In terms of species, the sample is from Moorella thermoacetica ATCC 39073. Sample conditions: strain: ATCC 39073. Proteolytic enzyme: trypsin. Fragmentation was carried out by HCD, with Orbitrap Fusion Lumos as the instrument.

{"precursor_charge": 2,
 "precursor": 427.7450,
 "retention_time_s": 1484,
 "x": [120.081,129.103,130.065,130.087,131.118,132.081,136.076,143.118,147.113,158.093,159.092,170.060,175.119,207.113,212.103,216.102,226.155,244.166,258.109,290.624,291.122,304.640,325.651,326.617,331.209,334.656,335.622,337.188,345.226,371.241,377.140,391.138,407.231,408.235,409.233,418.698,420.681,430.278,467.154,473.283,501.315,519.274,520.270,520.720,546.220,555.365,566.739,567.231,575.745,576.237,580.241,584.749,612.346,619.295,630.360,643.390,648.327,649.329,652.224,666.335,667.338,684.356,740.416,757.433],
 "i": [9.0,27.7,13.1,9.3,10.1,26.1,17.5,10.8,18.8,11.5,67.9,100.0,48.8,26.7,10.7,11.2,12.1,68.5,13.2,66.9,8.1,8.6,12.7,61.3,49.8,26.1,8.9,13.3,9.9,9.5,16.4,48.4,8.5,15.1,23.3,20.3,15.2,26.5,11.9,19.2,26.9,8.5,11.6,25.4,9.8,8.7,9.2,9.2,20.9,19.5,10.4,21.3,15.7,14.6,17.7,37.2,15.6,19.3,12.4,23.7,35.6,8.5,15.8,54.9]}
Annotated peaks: 175.119 y1 +R, 345.226 y3 +IG, 473.283 y4 +Q, 643.390 y6 +GL, 757.433 y7 +N, 212.103 b2 +PN, 158.093 y1-NH3
Peptide: PNGLQIGR
Conf.: moderate
Alternative assignments: none in contention